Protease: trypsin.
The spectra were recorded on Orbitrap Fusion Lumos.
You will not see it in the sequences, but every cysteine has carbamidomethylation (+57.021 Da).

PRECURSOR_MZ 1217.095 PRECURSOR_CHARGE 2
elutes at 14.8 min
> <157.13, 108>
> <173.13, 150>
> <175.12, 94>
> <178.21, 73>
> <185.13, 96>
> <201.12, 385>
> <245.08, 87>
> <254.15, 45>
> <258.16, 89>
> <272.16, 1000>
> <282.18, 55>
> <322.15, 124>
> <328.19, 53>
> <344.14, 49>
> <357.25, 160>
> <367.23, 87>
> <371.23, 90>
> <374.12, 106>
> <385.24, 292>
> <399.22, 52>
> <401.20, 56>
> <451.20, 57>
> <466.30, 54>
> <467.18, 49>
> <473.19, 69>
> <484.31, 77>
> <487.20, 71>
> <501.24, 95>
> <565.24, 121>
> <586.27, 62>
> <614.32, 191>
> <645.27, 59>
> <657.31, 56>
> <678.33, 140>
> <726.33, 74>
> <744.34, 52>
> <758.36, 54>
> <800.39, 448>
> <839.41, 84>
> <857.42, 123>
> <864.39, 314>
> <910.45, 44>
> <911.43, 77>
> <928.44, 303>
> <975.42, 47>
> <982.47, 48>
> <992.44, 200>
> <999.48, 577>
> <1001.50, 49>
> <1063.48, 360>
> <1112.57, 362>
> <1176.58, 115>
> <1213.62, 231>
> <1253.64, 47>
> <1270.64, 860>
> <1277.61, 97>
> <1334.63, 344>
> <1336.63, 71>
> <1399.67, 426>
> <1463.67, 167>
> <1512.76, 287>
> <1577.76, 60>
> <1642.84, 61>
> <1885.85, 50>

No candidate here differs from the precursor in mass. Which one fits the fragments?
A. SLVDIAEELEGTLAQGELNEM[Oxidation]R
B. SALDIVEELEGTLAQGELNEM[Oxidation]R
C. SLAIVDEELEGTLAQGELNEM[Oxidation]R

C
The counts of b and y ions that match are 14 for A, 14 for B and 17 for C.

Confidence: 99%
What each peak is: 157.13 is LA-CO internal | 173.13 is a2 | 175.12 is y1 | 185.13 is LA internal | 201.12 is b2 | 245.08 is DE internal | 254.15 is b3-H2O | 258.16 is y2-CH4SO | 272.16 is b3 | 322.15 is y2 | 328.19 is IVD internal | 344.14 is VDE internal | 357.25 is a4 | 367.23 is b4-H2O | 374.12 is DEE internal | 385.24 is b4 | 399.22 is AIVD internal | 401.20 is LEGT internal | 451.20 is y3 | 466.30 is b5-H2O | 473.19 is VDEE internal | 484.31 is b5 | 487.20 is DEEL internal | 501.24 is y4-CH4SO | 565.24 is y4 | 614.32 is y5-CH4SO | 678.33 is y5 | 800.39 is y7-CH4SO | 839.41 is b8-H2O | 857.42 is b8 | 864.39 is y7 | 928.44 is y8-CH4SO | 975.42 is y8-NH3 | 992.44 is y8 | 999.48 is y9-CH4SO | 1063.48 is y9 | 1112.57 is y10-CH4SO | 1176.58 is y10 | 1213.62 is y11-CH4SO | 1270.64 is y12-CH4SO | 1277.61 is y11 | 1334.63 is y12 | 1399.67 is y13-CH4SO | 1463.67 is y13 | 1512.76 is y14-CH4SO